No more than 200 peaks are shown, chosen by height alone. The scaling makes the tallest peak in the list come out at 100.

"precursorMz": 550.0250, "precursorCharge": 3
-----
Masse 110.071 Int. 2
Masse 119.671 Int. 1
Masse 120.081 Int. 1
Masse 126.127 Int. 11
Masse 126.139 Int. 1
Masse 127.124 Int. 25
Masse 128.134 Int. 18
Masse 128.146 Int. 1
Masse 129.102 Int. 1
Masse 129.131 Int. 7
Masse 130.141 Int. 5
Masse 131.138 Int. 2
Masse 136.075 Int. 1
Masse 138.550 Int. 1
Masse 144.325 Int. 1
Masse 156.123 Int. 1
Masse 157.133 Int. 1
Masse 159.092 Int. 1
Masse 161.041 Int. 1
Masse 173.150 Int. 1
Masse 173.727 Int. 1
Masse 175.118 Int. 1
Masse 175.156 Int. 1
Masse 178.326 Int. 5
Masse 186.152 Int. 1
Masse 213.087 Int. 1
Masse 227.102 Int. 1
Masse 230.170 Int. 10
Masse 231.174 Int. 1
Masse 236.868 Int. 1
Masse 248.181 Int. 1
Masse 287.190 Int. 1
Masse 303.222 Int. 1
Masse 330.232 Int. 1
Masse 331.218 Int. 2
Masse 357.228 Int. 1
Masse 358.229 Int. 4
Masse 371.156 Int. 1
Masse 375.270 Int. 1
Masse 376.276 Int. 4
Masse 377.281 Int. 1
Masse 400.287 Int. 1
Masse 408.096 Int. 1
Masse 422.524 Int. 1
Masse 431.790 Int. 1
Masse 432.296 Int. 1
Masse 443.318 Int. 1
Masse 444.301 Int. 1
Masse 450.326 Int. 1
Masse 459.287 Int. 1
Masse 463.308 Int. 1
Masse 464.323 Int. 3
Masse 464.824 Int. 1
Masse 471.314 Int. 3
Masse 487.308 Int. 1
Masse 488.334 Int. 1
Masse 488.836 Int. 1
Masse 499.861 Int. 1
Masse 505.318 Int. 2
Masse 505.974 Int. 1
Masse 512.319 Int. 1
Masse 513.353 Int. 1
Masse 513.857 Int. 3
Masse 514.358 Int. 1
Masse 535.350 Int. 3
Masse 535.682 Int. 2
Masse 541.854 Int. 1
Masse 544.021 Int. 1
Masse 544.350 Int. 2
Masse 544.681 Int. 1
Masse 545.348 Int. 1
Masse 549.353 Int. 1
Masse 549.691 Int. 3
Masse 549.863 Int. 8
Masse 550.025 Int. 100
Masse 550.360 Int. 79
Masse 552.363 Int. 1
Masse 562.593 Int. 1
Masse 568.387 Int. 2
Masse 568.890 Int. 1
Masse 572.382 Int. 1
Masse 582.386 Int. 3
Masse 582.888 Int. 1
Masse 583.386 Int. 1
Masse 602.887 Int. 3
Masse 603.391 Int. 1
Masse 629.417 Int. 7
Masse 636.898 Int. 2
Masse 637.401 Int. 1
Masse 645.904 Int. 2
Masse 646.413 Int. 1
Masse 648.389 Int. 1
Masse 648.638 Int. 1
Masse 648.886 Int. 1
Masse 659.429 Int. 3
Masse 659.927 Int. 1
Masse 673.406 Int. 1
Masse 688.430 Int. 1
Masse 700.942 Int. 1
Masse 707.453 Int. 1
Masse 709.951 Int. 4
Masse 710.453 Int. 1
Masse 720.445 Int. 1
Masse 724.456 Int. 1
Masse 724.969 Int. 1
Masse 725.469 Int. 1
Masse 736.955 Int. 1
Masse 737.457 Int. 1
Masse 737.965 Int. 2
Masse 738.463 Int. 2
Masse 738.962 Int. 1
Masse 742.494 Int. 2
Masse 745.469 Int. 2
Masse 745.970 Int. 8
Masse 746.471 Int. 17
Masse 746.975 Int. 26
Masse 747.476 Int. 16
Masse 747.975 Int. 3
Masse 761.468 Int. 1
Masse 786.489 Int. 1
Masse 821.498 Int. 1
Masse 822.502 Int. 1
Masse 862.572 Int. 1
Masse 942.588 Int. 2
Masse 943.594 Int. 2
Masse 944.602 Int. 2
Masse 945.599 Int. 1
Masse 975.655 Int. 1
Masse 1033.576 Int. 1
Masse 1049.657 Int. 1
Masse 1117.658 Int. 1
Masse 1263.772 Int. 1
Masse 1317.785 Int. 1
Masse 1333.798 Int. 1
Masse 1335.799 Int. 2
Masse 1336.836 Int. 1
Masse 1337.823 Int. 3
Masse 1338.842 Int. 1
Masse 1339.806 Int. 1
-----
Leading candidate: (+229.16)-TLTQIK(+229.16)EK(+229.16)
Match probability: 99%
Modified residues: a TMT 6/10/11-plex tag on the N-terminus, a TMT 6/10/11-plex tag on K6 and a TMT 6/10/11-plex tag on K8
Formula: C66[13C]12H137N14[15N]3O20
Calculated monoisotopic mass: 1647.0539 Da
Precursor error: -0.5 ppm
Explained intensity: 60%
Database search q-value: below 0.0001
Species: Homo sapiens
Measured neutral mass: 1647.053 Da
Peak labels: reporter at 126.127, reporter at 127.124, reporter at 128.134, reporter at 129.131, reporter at 130.141, reporter at 131.138, whole tag at 230.170, whole tag isotope at 231.174, a1 at 303.222, b1 at 331.218, y1 at 376.276, y1 isotope at 377.281, y3^2+ at 431.790, b2 at 444.301, y2-H2O at 487.308, y4^2+ at 488.334, y4^2+ isotope at 488.836, y2 at 505.318, p-H2O^3+ at 544.021, p-NH3^3+ at 544.350, p-NH3^3+ isotope at 544.681, p^3+ at 550.025, p^3+ isotope at 550.360, y5^2+ at 552.363, b6^2+ at 572.382, y6^2+ at 602.887, y6^2+ isotope at 603.391, b7^2+ at 636.898, b7^2+ isotope at 637.401, y7^2+ at 659.429, y7^2+ isotope at 659.927, b4 at 673.406, b5 at 786.489, y3 at 862.572, y4 at 975.655

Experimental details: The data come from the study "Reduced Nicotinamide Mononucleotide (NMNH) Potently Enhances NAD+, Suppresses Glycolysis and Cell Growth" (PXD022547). Taxon: Homo sapiens. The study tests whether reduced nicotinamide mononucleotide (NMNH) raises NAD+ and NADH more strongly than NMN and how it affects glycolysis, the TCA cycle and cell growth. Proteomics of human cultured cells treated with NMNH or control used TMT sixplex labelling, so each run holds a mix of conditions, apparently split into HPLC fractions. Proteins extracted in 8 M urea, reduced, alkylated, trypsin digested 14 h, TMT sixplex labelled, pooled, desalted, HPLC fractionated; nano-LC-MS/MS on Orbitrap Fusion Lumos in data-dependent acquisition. Experimental condition: material: cultured cells. The proteins were cleaved with trypsin. Instrument used: Orbitrap Fusion Lumos. Fragmentation used: HCD.